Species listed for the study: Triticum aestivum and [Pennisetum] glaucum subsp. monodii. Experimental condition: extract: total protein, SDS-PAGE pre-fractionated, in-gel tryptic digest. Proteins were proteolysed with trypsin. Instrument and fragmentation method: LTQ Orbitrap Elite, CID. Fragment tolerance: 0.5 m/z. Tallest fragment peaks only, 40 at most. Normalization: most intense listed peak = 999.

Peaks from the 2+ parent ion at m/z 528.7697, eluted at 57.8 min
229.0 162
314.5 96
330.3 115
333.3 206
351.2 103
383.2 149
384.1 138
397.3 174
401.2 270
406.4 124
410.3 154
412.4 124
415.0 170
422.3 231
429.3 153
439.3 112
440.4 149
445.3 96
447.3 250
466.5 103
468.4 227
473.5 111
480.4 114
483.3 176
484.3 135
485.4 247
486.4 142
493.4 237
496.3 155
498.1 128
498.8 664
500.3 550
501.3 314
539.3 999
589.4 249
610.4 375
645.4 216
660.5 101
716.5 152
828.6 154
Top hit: VEPAAAANSQV
ID confidence: 0.99
Chemical formula: C44H73N13O17
Calculated monoisotopic mass: 1055.5247 Da
Explained intensity: 34%
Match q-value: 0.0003
Residues whose order the peaks leave open: V1-E2, P3-A4, S9-V11
Assigned peaks: 333.3 = y3, 447.3 = y4, 589.4 = y6, 660.5 = y7, 828.6 = y9, 397.3 = b4, 468.4 = b5, 539.3 = b6, 610.4 = b7, 429.3 = y4-H2O